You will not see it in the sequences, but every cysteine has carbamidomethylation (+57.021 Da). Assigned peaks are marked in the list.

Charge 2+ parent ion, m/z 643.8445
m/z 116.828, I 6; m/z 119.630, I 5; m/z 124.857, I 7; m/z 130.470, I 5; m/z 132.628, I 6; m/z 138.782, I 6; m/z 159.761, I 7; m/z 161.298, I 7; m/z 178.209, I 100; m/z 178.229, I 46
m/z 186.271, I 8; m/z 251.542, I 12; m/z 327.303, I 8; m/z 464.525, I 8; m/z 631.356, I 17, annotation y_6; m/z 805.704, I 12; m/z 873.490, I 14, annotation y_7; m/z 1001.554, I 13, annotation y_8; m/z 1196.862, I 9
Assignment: GEVQK[GG]AVNTAR (0.90)
Modifications: a diglycine remnant of ubiquitin on K5 | Formula: C52H91N19O19 | Error: +0.5 ppm | Explained intensity: 15% | Bond coverage: 3 of 10 | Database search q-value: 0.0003 | From protein: Syntaxin-10 (STX10, O60499) | Measured neutral mass: 1285.674 Da | Order taken from the database: G1-V3, A6-R11

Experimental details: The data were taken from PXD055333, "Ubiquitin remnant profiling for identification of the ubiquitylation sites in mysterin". This sample is of Homo sapiens origin. Conditions of this sample: strain: HEK293T; material: cells; genotype: mysterin RING finger mutant (H4014N) overexpression; extract: K-ε-GG ubiquitin remnant peptide enrichment. Peptides were produced with trypsin as the protease. Which instrument and fragmentation? Orbitrap Fusion Lumos and HCD.